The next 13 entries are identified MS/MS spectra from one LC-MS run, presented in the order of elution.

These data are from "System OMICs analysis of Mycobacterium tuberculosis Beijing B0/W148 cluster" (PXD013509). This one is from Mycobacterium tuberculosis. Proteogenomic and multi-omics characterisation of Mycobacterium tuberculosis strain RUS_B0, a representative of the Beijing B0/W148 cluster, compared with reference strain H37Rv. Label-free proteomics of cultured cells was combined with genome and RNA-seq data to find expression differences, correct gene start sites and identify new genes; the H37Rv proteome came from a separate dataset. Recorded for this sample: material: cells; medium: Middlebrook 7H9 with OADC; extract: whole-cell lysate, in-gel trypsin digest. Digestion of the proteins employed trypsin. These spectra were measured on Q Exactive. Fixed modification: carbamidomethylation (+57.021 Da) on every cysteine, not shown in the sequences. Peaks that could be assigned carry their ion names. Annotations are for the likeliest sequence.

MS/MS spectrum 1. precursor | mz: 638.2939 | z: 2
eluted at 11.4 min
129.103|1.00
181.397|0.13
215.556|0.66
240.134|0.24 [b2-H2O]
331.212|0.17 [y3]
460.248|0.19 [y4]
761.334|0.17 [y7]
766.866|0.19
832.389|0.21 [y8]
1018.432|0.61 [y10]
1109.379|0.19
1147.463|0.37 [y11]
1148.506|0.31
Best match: KEGEAGEDEVGR
Chance of being right: 90%
Mass error: -0.5 ppm; Intensity explained: 44%; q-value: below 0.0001; Neutral mass: 1274.573 Da

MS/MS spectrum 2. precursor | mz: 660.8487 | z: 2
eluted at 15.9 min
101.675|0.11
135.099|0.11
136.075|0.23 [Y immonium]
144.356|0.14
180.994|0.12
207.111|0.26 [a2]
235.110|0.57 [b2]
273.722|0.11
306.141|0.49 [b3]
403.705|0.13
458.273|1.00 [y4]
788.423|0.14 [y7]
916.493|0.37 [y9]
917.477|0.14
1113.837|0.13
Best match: AYAVGASKDPSVR
Chance of being right: 90%
Mass error: -0.4 ppm; Intensity explained: 75%; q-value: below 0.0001; Neutral mass: 1319.683 Da

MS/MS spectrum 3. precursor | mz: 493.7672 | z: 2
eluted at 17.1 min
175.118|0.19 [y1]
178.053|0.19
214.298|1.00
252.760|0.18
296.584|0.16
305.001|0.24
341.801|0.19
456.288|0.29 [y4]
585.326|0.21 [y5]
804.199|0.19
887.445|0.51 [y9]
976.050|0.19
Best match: VGGSTEAPLR
Chance of being right: 90%
Mass error: +0.6 ppm; Intensity explained: 34%; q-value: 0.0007; Neutral mass: 985.520 Da

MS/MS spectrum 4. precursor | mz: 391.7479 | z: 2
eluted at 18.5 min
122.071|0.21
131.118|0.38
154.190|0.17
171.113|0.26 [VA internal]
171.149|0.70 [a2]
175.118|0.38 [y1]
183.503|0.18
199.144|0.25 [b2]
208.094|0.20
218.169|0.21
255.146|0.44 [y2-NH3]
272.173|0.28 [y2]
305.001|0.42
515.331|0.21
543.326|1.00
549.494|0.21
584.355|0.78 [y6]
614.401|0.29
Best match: VVAALGPR
Chance of being right: 90%
Mass error: +0.3 ppm; Intensity explained: 47%; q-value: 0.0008; Neutral mass: 781.481 Da

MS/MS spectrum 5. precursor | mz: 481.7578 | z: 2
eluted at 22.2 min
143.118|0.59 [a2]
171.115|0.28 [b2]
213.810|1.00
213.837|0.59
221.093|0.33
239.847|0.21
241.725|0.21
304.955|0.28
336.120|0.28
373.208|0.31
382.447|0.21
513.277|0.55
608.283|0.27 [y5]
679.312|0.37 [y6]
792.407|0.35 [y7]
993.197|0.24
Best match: GILATCTAR
Chance of being right: 90%
Mass error: -0.5 ppm; Intensity explained: 31%; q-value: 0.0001; Neutral mass: 961.501 Da

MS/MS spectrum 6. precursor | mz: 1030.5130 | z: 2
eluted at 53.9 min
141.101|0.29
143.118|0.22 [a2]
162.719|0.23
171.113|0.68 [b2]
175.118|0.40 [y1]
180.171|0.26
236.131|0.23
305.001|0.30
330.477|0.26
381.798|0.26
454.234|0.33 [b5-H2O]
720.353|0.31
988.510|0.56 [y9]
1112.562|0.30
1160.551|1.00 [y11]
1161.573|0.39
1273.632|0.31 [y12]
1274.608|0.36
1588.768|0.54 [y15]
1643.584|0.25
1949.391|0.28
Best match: AVVSDPAFIGDANGFSVHTR
Chance of being right: 90%
Mass error: -0.4 ppm; Intensity explained: 52%; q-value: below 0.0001; Neutral mass: 2059.011 Da

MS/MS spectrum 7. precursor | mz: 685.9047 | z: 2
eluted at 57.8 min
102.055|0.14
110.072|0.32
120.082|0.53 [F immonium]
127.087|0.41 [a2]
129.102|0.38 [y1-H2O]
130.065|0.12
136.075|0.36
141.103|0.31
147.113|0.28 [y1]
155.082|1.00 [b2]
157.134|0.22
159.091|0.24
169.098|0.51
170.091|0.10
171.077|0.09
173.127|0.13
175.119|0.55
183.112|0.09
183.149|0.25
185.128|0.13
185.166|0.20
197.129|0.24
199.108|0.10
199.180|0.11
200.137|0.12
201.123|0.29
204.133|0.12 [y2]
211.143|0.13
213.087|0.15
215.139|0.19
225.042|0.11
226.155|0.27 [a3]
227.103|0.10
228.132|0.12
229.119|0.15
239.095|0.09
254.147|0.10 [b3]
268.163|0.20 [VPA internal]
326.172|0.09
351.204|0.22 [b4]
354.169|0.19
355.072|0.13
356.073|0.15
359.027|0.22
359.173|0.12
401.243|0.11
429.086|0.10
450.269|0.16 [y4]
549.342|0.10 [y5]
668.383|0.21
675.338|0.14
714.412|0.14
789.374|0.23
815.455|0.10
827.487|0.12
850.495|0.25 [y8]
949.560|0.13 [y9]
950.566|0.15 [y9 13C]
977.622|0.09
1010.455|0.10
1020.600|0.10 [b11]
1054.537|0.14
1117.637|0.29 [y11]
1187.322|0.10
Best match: GPVPAVSTLVVFGK
Chance of being right: 99%
Mass error: -1.5 ppm; Intensity explained: 37%; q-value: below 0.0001; Neutral mass: 1369.795 Da

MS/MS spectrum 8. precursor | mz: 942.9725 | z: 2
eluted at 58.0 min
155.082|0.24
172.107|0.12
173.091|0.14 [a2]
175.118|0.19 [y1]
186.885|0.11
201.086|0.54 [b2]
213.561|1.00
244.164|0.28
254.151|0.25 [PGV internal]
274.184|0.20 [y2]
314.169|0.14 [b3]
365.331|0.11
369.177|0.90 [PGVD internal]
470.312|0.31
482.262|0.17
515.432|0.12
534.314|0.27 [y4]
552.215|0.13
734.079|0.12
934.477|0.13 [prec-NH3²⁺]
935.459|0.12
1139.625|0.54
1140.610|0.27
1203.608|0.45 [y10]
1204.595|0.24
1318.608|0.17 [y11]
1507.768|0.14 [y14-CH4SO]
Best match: AELPGVDPDKDVDIM(ox)VR
Chance of being right: 90%
Mass error: +0.3 ppm; Intensity explained: 48%; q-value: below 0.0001; Neutral mass: 1883.930 Da

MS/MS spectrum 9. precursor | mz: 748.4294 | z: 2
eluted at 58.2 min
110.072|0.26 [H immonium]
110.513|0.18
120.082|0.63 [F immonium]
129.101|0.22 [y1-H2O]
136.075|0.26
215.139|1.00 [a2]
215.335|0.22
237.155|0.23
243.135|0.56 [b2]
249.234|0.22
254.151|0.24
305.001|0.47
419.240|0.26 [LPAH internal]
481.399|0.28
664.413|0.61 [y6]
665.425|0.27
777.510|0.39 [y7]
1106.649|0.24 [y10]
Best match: ELFTDILPAHIVK
Chance of being right: 90%
Mass error: -0.2 ppm; Intensity explained: 64%; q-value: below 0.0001; Neutral mass: 1494.844 Da

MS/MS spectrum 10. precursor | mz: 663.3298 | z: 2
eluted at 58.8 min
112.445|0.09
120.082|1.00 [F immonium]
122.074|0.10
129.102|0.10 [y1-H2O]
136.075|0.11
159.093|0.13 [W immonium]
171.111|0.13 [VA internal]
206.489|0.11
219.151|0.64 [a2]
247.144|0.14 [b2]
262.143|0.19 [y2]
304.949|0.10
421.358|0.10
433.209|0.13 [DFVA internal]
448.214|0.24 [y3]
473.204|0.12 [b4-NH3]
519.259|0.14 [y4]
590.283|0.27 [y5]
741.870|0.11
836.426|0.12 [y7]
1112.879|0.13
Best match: FVQDFVAAWDK
Chance of being right: 99%
Mass error: -0.1 ppm; Intensity explained: 80%; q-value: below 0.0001; Neutral mass: 1324.645 Da

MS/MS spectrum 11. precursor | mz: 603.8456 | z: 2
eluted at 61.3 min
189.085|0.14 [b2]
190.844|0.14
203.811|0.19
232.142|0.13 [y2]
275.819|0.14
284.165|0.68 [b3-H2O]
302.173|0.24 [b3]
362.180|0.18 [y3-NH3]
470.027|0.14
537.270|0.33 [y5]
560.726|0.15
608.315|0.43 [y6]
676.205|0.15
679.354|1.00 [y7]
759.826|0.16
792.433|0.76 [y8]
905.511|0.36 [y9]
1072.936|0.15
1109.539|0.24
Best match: STILLAASAFGR
Chance of being right: 99%
Mass error: -0.1 ppm; Intensity explained: 74%; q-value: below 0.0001; Neutral mass: 1205.677 Da

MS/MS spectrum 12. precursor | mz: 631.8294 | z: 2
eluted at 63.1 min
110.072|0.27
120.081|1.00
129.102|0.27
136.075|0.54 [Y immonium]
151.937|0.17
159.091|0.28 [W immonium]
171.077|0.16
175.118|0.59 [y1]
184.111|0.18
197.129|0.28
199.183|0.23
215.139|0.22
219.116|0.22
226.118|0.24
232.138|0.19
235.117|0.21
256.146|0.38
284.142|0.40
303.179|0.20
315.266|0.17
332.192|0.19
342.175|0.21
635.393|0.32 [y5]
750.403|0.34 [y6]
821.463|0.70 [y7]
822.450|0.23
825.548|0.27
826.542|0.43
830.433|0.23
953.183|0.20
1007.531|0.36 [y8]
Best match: GTPWADLYALR
Chance of being right: 99%
Mass error: -1.0 ppm; Intensity explained: 32%; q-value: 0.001; Neutral mass: 1261.644 Da

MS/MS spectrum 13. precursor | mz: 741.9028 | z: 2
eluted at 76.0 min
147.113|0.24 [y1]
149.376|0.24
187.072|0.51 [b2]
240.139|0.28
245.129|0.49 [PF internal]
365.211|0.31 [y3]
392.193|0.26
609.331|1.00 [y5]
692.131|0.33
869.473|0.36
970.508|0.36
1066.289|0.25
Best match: EGVNLTFLPFFAK
Chance of being right: 90%
Mass error: -0.5 ppm; Intensity explained: 55%; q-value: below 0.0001; Neutral mass: 1481.791 Da